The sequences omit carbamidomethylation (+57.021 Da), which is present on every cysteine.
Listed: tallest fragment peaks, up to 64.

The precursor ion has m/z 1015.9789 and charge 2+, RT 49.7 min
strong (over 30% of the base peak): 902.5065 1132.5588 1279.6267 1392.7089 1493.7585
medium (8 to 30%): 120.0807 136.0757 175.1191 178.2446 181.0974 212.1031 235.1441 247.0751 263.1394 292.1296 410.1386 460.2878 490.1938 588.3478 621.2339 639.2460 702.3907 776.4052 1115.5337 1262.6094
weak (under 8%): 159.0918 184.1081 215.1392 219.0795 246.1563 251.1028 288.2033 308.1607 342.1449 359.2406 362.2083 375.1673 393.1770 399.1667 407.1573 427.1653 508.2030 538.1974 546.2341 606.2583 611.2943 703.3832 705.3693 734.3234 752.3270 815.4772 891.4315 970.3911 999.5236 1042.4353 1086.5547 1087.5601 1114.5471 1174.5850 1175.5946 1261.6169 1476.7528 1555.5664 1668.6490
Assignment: MDYQTLFN(deam)DSINQTLAR, probability 90%
Chemical formula: C87H135N23O31S | Matched intensity: 73% | Bond coverage: 14 of 16 | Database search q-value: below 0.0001 | Residues the ladder does not order: M1-D2, N8-D9
Peaks accounted for: 175.12 is y(1), 246.16 is y(2), 359.24 is y(3), 460.29 is y(4), 588.35 is y(5), 702.39 is y(6), 815.48 is y(7), 902.51 is y(8), 1132.56 is y(10), 1279.63 is y(11), 1392.71 is y(12), 1493.76 is y(13), 247.08 is b(2), 410.14 is b(3), 538.20 is b(4), 639.25 is b(5), 752.33 is b(6), 999.52 is y(9)-H2O, 1114.55 is y(10)-H2O, 1115.53 is y(10)-NH3, 1261.62 is y(11)-H2O, 1262.61 is y(11)-NH3, 621.23 is b(5)-H2O, 734.32 is b(6)-H2O, 219.08 is a(2), 215.14 is TL internal, 292.13 is YQ internal, 362.21 is TLF internal, 375.17 is YQT-H2O internal, 393.18 is YQT internal, 407.16 is DYQ internal, 508.20 is DYQT internal, 120.08 is imm F, 136.08 is imm Y

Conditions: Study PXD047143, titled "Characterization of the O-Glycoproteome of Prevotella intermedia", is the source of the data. The biological source of the sample is Prevotella intermedia ATCC 25611 = DSM 20706. Sample conditions: strain: ATCC 25611. Digestion protease: trypsin. Run on Orbitrap Fusion Lumos.